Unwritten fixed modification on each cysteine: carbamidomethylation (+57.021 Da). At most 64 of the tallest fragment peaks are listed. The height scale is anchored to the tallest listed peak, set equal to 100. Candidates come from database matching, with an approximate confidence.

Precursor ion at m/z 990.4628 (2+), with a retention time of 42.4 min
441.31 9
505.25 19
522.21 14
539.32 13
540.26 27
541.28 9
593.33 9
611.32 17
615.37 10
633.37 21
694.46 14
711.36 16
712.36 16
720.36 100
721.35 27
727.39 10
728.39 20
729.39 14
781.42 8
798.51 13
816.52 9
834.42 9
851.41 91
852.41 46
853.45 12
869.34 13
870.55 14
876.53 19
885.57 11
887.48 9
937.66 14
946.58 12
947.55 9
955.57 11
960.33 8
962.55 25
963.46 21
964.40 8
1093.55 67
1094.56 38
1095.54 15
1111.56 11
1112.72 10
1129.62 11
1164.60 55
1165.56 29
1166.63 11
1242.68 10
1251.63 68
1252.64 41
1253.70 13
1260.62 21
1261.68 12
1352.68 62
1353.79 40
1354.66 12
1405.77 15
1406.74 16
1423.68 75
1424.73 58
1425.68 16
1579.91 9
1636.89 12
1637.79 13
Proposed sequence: ASNAGGVATSALEMSQNSER
Confidence: 0.99
Modifications: none | Formula: C77H130N26O33S | Calculated mass: 1978.9014 Da | Mass error: +4.9 ppm | Share of listed intensity explained: 75% | Bonds covered: 11 of 19 | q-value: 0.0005 | Precursor neutral mass: 1978.911 Da
What each peak is: 505.25 is y4, 633.37 is y5, 720.36 is y6, 851.41 is y7, 1093.55 is y9, 1164.60 is y10, 1251.63 is y11, 1352.68 is y12, 1423.68 is y13, 1579.91 is y15, 1636.89 is y16, 729.39 is b9, 816.52 is b10, 887.48 is b11, 1129.62 is b13, 1260.62 is b14, 615.37 is y5-H2O, 834.42 is y7-NH3, 441.31 is b6-NH3, 539.32 is b7-H2O, 540.26 is b7-NH3, 611.32 is b8-NH3, 711.36 is b9-H2O, 712.36 is b9-NH3, 798.51 is b10-H2O, 1111.56 is b13-H2O, 1242.68 is b14-H2O, 541.28 is b7-NH3 isotope, 721.35 is y6 isotope, 852.41 is y7 isotope, 1094.56 is y9 isotope, 1165.56 is y10 isotope, 1252.64 is y11 isotope, 1261.68 is b14 isotope, 1353.79 is y12 isotope, 1424.73 is y13 isotope, 1637.79 is y16 isotope

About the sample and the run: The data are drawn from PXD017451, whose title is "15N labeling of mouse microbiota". Enzyme: trypsin. MS/MS on LTQ Orbitrap Elite, fragmentation by CID. Fragment masses are of low resolution, good to about 0.5 m/z.